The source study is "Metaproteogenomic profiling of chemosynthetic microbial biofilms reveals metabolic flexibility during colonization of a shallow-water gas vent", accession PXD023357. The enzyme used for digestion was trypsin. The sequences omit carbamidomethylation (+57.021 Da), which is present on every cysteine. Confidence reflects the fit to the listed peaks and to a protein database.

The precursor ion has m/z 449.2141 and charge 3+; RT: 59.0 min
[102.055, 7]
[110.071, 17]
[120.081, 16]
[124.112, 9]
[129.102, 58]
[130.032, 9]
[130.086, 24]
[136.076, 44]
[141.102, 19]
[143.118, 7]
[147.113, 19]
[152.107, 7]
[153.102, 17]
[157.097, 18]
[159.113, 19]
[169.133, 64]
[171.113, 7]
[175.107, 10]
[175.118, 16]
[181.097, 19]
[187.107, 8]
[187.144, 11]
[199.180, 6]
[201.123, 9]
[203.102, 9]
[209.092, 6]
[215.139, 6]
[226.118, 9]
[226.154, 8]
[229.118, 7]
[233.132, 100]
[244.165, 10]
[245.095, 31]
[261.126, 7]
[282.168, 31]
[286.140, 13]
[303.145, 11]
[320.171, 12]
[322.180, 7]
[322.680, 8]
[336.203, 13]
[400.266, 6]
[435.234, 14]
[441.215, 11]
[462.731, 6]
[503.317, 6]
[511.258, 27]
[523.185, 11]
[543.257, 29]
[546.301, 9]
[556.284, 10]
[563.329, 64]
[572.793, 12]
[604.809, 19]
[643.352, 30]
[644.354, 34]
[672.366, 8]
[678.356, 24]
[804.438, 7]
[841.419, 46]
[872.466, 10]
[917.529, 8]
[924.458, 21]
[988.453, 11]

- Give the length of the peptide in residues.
  Peptide length = 10 residues.

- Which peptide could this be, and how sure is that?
  - M(+15.99)IPM(+15.99)YDYRPK (0.99)

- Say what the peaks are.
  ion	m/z
y1-H2O	129.102
y1-NH3	130.086
immonium Y	136.076
y1	147.113
y2-H2O	226.154
a2	233.132
y2	244.165
b2	261.126
y4++	282.168
y3	400.266
b4-CH4SO	441.215
y8-CH4SO++	511.258
internal-PM(+15.99)YD	523.185
y8++	543.257
y4-NH3	546.301
y4	563.329
y5	678.356
y6	841.419
y7-CH4SO	924.458
y7	988.453

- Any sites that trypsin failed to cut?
  Missed cleavages: none.